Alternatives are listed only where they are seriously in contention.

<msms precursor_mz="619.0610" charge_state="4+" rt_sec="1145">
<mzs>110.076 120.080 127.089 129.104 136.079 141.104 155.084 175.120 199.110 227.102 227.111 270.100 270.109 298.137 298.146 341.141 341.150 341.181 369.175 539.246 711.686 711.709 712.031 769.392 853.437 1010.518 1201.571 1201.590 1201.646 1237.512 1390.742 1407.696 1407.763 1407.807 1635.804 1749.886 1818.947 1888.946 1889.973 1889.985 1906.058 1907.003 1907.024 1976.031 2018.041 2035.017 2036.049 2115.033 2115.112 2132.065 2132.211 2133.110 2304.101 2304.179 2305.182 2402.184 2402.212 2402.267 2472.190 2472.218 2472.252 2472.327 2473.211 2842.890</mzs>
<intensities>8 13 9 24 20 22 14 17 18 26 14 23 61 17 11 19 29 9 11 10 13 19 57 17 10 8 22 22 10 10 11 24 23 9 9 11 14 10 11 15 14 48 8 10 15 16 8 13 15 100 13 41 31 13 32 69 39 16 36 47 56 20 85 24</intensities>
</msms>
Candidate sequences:
1. APGDPEAALEDNLARIRENHER (confidence 0.90)
Chemical formula: C102H165N35O37
Precursor mass error: +1.7 ppm
Matched intensity: 32%
Backbone bonds with an ion: 7 of 21
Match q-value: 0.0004
Source protein: Mannosyl-oligosaccharide 1,2-alpha-mannosidase IA (MAN1A1, P33908)
Annotation: [(175.120, "y1"), (1407.763, "y11"), (1907.003, "y16"), (2036.049, "y17"), (2133.110, "y18"), (711.709, "y18³⁺"), (2305.182, "y20"), (2402.184, "y21"), (1201.590, "y21²⁺"), (341.150, "b4"), (1390.742, "y11-NH3"), (1818.947, "y15-NH3"), (1888.946, "y16-H2O"), (1889.973, "y16-NH3"), (2018.041, "y17-H2O"), (2115.033, "y18-H2O"), (141.104, "a2"), (270.109, "PGD internal")]

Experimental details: The sample is from Homo sapiens. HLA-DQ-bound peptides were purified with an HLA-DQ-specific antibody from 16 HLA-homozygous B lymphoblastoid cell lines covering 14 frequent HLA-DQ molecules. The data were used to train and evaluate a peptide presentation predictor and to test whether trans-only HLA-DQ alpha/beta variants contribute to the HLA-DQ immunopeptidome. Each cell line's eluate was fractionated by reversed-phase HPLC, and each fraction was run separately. No protease was added before measurement. The instrument used was TripleTOF 5600.